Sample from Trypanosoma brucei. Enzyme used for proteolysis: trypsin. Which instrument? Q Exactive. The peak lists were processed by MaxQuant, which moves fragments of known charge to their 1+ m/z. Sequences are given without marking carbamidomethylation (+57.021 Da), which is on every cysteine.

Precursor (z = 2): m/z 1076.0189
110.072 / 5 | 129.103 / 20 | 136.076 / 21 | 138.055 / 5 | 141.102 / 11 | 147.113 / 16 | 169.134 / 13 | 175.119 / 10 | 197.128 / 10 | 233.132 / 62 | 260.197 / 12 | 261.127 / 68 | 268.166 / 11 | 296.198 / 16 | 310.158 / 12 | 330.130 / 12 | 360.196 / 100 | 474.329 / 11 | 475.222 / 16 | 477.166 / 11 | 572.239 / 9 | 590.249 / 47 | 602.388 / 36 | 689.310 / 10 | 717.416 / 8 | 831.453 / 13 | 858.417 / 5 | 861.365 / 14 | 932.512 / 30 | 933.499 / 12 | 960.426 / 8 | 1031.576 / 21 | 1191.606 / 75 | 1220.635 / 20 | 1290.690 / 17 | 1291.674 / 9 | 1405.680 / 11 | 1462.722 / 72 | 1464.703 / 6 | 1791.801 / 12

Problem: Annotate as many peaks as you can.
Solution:
147.113  y1
260.197  y2
474.329  y4
602.388  y6
717.416  y7
831.453  y8
932.512  y9
1031.576  y10
1191.606  y11
1462.722  y14
261.127  b2
360.196  b3
475.222  b4
590.249  b5
689.310  b6
861.365  b8
960.426  b9
129.103  y1-H2O
197.128  b2-CH4SO
296.198  b3-CH4SO
572.239  b5-H2O
233.132  a2
330.130  internal VDD

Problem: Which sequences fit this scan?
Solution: M[Oxidation]LVDDVGDVCVTNDGATILK
Assignment confidence: 0.99

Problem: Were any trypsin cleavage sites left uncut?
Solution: No site was missed.

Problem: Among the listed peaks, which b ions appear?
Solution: b2, b3, b4, b5, b6, b8 and b9.